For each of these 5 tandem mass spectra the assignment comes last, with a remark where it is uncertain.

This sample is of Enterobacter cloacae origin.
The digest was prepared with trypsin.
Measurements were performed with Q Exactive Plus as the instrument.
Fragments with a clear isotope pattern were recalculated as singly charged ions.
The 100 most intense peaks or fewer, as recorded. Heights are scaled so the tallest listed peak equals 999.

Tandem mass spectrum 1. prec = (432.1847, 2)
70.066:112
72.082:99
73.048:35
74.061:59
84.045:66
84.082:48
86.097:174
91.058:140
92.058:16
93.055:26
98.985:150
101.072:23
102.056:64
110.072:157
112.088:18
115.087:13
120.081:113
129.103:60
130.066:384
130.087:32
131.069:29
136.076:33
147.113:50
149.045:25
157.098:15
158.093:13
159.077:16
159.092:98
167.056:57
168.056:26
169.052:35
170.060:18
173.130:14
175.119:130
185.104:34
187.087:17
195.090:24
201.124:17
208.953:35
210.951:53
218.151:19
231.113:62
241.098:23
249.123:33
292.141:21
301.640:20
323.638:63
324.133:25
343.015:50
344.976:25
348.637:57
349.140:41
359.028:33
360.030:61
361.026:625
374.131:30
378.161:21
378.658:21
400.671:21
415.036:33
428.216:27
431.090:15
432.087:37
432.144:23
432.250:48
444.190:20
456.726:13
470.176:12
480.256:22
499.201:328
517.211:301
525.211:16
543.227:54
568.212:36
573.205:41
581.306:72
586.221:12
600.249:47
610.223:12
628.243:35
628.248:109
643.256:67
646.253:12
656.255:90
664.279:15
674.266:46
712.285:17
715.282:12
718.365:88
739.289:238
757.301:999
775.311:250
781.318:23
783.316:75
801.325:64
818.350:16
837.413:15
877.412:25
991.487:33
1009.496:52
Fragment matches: nothing assigned
Best match: no reliable match

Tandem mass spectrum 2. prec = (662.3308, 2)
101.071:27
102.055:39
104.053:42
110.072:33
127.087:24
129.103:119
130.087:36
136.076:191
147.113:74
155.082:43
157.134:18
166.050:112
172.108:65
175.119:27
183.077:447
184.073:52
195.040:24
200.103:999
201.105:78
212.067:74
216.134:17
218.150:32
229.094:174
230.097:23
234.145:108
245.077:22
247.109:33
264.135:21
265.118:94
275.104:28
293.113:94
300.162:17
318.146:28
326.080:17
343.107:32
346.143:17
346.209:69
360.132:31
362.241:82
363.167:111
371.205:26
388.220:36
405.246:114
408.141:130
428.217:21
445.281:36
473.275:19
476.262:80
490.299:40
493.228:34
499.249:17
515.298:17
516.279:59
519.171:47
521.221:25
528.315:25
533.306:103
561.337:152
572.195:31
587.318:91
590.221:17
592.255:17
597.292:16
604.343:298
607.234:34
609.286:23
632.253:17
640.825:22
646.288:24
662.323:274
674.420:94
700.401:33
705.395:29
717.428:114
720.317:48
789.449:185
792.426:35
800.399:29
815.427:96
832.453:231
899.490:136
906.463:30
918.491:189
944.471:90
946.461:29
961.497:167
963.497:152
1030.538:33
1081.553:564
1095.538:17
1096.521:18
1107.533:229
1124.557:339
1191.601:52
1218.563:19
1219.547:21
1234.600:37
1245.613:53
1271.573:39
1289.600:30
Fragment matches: nothing assigned
Best match: unassigned

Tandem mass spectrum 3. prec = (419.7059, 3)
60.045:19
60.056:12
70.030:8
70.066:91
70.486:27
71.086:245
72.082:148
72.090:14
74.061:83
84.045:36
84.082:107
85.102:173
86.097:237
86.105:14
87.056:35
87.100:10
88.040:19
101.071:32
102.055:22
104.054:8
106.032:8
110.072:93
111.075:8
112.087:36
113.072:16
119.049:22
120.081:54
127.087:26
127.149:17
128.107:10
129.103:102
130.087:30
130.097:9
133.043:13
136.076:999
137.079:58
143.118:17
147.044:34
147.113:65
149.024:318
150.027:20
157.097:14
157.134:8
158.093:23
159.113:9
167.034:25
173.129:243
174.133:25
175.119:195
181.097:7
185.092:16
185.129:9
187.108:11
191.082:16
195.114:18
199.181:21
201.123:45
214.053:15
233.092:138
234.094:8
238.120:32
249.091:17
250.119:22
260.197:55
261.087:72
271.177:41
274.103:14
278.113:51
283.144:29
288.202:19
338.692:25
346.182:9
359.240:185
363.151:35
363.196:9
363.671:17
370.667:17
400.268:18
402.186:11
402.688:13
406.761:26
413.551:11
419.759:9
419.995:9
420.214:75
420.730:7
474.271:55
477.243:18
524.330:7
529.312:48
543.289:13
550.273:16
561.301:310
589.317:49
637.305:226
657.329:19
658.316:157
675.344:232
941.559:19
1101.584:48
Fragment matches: nothing assigned
Best match: unknown

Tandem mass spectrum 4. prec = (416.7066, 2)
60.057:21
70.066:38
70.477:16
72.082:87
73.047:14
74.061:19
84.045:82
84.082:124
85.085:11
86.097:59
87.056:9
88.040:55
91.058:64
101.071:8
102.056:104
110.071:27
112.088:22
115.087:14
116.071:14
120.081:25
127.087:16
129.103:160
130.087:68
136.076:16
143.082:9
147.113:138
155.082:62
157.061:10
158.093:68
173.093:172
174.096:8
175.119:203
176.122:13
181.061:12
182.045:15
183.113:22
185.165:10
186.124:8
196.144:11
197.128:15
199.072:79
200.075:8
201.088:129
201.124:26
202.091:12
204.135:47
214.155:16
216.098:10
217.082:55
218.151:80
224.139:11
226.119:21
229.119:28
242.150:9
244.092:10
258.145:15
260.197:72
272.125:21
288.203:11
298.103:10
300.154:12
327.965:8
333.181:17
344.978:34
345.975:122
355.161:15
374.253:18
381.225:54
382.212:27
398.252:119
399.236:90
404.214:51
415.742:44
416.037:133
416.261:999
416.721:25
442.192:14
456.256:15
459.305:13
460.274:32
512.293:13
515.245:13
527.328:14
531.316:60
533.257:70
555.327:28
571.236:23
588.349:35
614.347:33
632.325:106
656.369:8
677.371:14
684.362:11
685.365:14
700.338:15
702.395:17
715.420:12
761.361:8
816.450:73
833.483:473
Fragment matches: y1 (147.113), y2 (218.151), y3 (333.181), y4 (404.214), y5 (533.257), y6 (632.325), y7 (761.361), b2 (201.088), b3 (300.154), y1-18 (129.103), y1-17 (130.087), y2-17 (201.124), y5-18 (515.245), a2 (173.093), imm V (72.082), imm E-18 (84.045), imm K-17 (84.082), imm D (88.040), imm E (102.056), imm K-17+i (85.085), a2+i (174.096), b2+i (202.091)
Best match: AEVEADAK
ID confidence: almost certain, 99%
Matched intensity: 28%
Bonds covered: 7 of 7

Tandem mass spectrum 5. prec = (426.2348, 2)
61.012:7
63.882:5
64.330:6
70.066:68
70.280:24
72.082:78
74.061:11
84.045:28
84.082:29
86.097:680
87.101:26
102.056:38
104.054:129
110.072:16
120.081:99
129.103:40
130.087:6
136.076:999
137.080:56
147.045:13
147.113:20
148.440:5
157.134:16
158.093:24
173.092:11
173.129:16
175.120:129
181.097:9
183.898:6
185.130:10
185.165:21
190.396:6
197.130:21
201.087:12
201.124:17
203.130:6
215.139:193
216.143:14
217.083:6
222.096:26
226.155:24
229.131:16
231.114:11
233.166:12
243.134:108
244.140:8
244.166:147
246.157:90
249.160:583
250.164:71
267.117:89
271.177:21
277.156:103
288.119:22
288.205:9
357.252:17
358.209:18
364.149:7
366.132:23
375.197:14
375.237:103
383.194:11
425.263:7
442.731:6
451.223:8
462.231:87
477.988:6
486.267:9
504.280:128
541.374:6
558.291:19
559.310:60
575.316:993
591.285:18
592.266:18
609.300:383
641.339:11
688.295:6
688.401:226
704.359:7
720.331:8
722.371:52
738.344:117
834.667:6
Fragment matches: y1 (175.120), y2 (288.205), y3 (375.237), y4 (504.280), y5 (575.316), y6 (688.401), b2 (277.156), y1-17 (158.093), y2-17 (271.177), y3-17 (358.209), y4-18 (486.267), y5-17 (558.291), a2 (249.160), int. LA-28 (157.134), int. AE-28 (173.092), int. SI-28 (173.129), int. LA (185.130), int. AE (201.087), int. SI (201.124), int. ES (217.083), int. AES (288.119), imm E-18 (84.045), imm L/I (86.097), imm E (102.056), imm Y (136.076), imm L/I+i (87.101), imm Y+i (137.080), a2+i (250.164)
Best match: YLAESIR
ID confidence: highly likely, 90%
Matched intensity: 66%
Bonds covered: 6 of 6